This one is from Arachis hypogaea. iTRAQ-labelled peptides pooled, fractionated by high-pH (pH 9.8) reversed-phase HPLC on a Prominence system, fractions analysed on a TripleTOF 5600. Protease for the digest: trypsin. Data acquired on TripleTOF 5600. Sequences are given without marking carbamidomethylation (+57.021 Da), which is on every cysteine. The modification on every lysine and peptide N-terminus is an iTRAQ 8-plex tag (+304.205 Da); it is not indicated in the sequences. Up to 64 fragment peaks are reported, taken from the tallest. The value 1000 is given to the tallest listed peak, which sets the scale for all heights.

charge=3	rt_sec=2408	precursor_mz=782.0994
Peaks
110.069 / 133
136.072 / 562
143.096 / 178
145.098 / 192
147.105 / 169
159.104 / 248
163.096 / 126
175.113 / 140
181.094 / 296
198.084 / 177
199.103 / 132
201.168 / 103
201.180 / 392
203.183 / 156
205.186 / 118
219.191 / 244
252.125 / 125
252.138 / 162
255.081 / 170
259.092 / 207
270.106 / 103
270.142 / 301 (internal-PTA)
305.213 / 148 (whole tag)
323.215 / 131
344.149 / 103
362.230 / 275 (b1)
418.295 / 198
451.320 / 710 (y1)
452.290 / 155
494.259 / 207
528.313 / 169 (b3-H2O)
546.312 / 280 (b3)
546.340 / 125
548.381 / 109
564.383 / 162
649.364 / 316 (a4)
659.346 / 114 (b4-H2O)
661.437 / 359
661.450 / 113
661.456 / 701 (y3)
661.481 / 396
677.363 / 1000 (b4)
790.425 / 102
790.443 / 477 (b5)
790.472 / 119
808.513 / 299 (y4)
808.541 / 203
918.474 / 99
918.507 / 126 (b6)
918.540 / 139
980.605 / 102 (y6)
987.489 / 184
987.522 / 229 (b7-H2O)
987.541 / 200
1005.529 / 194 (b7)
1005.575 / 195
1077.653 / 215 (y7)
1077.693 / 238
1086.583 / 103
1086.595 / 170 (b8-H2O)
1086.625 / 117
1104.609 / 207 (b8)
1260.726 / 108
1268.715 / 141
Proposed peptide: GPSMIQSVYPTAFPLK, 0.99
Molecular formula: C95[13C]14H174N24[15N]2O28S
Monoisotopic mass: 2343.3122 Da
Precursor mass error: -15.3 ppm
Source protein: Glyoxylate/succinic semialdehyde reductase (Ahy_A08g038966, A0A445BUV7)
Residues: 278-293
Organism: Arachis hypogaea
Measured neutral mass: 2343.276 Da